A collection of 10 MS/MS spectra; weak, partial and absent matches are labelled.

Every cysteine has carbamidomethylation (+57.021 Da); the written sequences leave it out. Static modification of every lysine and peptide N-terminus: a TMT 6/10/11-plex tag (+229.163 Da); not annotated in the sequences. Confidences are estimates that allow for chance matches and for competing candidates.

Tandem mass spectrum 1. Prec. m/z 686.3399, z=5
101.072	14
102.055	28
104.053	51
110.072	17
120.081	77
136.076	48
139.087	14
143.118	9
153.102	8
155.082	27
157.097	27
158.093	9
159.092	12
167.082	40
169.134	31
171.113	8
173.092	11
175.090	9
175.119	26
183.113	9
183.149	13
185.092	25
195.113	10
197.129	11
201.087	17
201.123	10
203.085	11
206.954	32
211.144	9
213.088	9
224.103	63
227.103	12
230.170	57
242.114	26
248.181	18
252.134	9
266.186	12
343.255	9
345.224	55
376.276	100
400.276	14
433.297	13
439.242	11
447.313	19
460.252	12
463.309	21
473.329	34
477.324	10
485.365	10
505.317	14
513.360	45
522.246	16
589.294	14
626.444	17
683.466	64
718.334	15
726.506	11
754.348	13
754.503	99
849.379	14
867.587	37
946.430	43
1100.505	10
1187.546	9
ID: LGLLGALMAEDGVRGS[Phospho]PPVPSGPPMEEDGLR picked at isotope +1
Est. probability: 80%
Not ruled out: LGLLGALMAEDGVRGSPPVPS[Phospho]GPPMEEDGLR picked at isotope +1 [10%]
The fragments leave the site open.
Species: Homo sapiens
Measured neutral mass: 3426.663 Da (M+1 peak)
Fragment annotation for the leading candidate:
ion	m/z
imm. E	102.055
imm. M	104.053
y1-NH3	158.093
y1	175.119
internal PSG-H2O	224.103
whole tag	230.170
internal PSG	242.114
internal GPP	252.134
b1	343.255
y3	345.224
b2	400.276
y4	460.252
a3	485.365
b3	513.360
y9 2+	522.246
y5	589.294
b4	626.444
b5	683.466
y6	718.334
a6	726.506
b6	754.503
y7	849.379
b7	867.587
y8	946.430
y10	1100.505
y11	1187.546

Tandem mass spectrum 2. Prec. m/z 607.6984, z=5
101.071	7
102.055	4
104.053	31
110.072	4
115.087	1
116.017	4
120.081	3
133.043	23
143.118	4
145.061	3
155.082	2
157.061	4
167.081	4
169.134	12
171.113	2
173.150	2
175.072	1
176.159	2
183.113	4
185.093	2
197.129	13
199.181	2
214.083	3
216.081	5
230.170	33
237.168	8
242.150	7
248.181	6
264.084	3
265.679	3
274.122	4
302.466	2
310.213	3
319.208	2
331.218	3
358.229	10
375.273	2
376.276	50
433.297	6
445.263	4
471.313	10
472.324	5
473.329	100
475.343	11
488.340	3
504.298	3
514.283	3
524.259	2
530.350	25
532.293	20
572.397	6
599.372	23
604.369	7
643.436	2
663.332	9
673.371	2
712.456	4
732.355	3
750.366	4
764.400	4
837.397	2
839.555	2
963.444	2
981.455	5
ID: unidentified
Measured neutral mass: 3033.456 Da

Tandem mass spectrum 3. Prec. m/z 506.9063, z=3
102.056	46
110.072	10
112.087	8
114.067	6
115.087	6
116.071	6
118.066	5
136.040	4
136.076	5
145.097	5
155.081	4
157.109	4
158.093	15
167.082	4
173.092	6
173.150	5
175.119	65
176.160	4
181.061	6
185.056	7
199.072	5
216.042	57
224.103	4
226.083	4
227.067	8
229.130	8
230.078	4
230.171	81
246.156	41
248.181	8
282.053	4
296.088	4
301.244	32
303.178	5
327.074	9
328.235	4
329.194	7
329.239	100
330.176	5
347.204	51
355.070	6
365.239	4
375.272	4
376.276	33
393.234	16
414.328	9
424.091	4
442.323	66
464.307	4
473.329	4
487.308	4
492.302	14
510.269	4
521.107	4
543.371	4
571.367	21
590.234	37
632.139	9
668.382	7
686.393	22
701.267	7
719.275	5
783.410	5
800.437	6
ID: VIEDNEY[Phospho]TAR
Est. probability: 90%
Not ruled out: VIEDNEYT[Phospho]AR [5%]
The fragments leave the site open.
Calculated monoisotopic mass: 1517.6966 Da
Measured neutral mass: 1517.697 Da
Fragment annotation for the leading candidate:
ion	m/z
imm. E	102.056
imm. R-NH3	112.087
imm. Y	136.076
internal TA-CO	145.097
internal TA-H2O	155.081
y1-H2O	157.109
y1-NH3	158.093
internal TA	173.092
y1	175.119
imm. Y(ph)	216.042
y2-NH3	229.130
internal DN	230.078
whole tag	230.171
y2	246.156
a1	301.244
y3-H2O	329.194
b1	329.239
y3-NH3	330.176
y3	347.204
a2	414.328
b2	442.323
a3	543.371
b3	571.367
y4	590.234
b4-H2O	668.382
b4	686.393
y5-H2O	701.267
y5	719.275
b5-NH3	783.410
b5	800.437

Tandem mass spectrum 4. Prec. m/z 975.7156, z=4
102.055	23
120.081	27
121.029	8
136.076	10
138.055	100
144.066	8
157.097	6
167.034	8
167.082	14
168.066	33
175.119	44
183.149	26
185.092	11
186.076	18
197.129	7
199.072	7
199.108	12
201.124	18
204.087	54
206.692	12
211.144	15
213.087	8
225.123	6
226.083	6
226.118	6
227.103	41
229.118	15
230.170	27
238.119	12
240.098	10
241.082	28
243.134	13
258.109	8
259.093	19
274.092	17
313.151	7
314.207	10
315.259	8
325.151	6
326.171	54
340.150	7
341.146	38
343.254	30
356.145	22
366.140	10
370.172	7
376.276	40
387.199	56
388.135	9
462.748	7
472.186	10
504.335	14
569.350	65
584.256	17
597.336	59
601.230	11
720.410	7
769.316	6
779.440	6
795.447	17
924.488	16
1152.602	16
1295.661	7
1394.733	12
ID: not identified
Measured neutral mass: 3898.833 Da

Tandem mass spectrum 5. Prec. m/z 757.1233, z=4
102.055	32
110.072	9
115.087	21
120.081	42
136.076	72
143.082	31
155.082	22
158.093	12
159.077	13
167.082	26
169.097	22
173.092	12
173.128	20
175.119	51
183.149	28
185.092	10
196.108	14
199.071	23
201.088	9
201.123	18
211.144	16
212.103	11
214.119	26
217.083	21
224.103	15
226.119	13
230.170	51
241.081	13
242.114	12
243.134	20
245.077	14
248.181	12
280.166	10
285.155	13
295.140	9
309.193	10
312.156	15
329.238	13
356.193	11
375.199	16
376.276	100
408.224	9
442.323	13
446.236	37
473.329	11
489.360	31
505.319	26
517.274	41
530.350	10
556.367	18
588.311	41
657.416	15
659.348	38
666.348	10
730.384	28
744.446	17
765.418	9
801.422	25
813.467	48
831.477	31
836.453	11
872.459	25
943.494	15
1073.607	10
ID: no reliable match
Measured neutral mass: 3024.464 Da

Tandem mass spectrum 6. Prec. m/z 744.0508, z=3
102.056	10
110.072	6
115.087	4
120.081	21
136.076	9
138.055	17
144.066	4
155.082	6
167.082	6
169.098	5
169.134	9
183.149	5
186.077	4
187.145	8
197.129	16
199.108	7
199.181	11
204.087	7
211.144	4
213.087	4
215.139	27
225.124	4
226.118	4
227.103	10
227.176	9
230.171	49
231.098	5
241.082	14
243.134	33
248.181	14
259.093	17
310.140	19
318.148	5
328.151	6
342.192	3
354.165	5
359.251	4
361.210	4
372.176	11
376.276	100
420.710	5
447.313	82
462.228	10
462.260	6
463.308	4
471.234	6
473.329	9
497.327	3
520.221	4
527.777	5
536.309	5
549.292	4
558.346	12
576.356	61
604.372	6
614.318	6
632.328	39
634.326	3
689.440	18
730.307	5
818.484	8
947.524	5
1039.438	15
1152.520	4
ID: MTST[Phospho]PETLLEEIEAK
Est. probability: 95%
Calculated monoisotopic mass: 2229.1257 Da
Species: Homo sapiens
Measured neutral mass: 2229.131 Da
Fragment annotation:
ion	m/z
imm. E	102.056
internal TL-CO	187.145
internal TL-H2O	197.129
internal PE-CO	199.108
internal LL-CO	199.181
internal ET-H2O	213.087
internal TL	215.139
internal LE-H2O	225.124
internal PE	227.103
internal LL	227.176
whole tag	230.171
internal ET	231.098
internal EE-H2O	241.082
internal LE	243.134
internal EE	259.093
internal PET-H2O	310.140
internal PET	328.151
internal LEE-H2O	354.165
y1-NH3	359.251
b1	361.210
internal LEE	372.176
y1	376.276
y2	447.313
b2	462.260
b3	549.292
y3-H2O	558.346
y3	576.356
b4-H3PO4	632.328
y4	689.440
b4	730.307
y5	818.484
y6	947.524
b7-H2O	1039.438
b8-H2O	1152.520

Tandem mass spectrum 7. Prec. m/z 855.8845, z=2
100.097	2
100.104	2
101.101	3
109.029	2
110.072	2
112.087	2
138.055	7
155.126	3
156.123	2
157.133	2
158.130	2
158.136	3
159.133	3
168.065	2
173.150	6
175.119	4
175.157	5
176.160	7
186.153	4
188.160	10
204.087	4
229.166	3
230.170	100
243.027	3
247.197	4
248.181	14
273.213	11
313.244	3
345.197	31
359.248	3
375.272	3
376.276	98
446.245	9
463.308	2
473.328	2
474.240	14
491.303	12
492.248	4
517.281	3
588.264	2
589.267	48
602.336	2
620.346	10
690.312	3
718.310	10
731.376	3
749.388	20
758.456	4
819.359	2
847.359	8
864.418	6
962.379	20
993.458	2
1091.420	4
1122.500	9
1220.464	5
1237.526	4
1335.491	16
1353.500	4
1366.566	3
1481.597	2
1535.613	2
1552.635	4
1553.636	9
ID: DEDEEDEEDK
Est. probability: 99%
Calculated monoisotopic mass: 1709.7521 Da
Species: Homo sapiens
Measured neutral mass: 1709.754 Da
Fragment annotation:
ion	m/z
whole tag	230.170
b1	345.197
y1-NH3	359.248
y1	376.276
a2	446.245
b2	474.240
y2	491.303
b3	589.267
y3-H2O	602.336
y3	620.346
a4	690.312
b4	718.310
y4-H2O	731.376
y4	749.388
a5	819.359
b5	847.359
y5	864.418
b6	962.379
y6	993.458
b7	1091.420
y7	1122.500
b8	1220.464
y8	1237.526
b9	1335.491
y9	1366.566

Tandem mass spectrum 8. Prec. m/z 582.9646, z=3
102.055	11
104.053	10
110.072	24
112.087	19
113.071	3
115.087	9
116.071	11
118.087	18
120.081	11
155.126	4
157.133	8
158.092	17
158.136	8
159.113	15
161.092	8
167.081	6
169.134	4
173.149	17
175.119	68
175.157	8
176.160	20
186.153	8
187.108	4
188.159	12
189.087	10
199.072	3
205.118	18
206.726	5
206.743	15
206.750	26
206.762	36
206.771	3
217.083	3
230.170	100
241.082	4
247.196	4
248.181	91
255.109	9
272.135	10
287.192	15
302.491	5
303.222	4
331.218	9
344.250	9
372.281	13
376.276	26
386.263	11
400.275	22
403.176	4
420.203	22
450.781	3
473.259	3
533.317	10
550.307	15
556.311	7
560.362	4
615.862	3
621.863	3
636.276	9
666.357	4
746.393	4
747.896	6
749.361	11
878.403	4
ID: TKT[Phospho]EISEMNR
Est. probability: 95%
Calculated monoisotopic mass: 1745.8789 Da
Species: Homo sapiens
Measured neutral mass: 1745.872 Da
Fragment annotation:
ion	m/z
imm. E	102.055
imm. M	104.053
imm. R-NH3	112.087
y1-NH3	158.092
y1	175.119
whole tag	230.170
y2-NH3	272.135
a1	303.222
b1	331.218
b3-H3PO4 2+	386.263
y3-NH3	403.176
y3	420.203
b4-H3PO4 2+	450.781
precursor-H3PO4 3+	550.307
b5 2+	556.311
y5	636.276
y6	749.361
y7	878.403

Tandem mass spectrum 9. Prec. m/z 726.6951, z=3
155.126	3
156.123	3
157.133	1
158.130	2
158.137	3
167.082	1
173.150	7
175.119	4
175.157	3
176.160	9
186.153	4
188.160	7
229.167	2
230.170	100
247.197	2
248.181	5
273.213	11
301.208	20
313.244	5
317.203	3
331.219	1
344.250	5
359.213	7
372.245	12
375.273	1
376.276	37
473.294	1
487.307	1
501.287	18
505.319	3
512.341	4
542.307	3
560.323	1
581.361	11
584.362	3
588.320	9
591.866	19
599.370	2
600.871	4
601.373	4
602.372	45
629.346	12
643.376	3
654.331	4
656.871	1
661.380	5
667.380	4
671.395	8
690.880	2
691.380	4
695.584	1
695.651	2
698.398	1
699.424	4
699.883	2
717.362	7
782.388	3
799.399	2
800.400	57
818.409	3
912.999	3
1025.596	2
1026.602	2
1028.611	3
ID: AAESET[Phospho]PGKS[Phospho]PEK
Est. probability: 99%
Calculated monoisotopic mass: 2177.0627 Da
Species: Homo sapiens
Measured neutral mass: 2177.063 Da
Fragment annotation:
ion	m/z
whole tag	230.170
a1	273.213
b1	301.208
a2	344.250
b2	372.245
y1	376.276
a3	473.294
y2-H2O	487.307
b3	501.287
y2	505.319
internal PGK	512.341
a4	560.323
y3-H2O	584.362
b4	588.320
y7-H3PO4 2+	591.866
y3	602.372
y4-H3PO4	671.395
b5	717.362
b6-H3PO4	800.400

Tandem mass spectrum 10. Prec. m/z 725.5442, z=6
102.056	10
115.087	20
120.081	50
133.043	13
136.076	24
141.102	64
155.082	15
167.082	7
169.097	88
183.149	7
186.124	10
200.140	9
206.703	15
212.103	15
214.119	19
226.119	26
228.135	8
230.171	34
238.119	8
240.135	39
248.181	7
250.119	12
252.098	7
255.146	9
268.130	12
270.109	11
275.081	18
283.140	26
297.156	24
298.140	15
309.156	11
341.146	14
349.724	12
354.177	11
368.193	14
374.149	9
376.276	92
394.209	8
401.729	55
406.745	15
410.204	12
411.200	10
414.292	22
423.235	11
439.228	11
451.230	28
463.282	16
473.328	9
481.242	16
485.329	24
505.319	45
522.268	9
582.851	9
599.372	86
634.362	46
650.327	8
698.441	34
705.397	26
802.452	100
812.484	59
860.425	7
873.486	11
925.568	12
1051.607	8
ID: no confident match
Measured neutral mass: 4347.222 Da

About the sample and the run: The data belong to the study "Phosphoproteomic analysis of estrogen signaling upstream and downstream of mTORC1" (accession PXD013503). Organism(s): Homo sapiens. Mass spectrometer used: Q Exactive.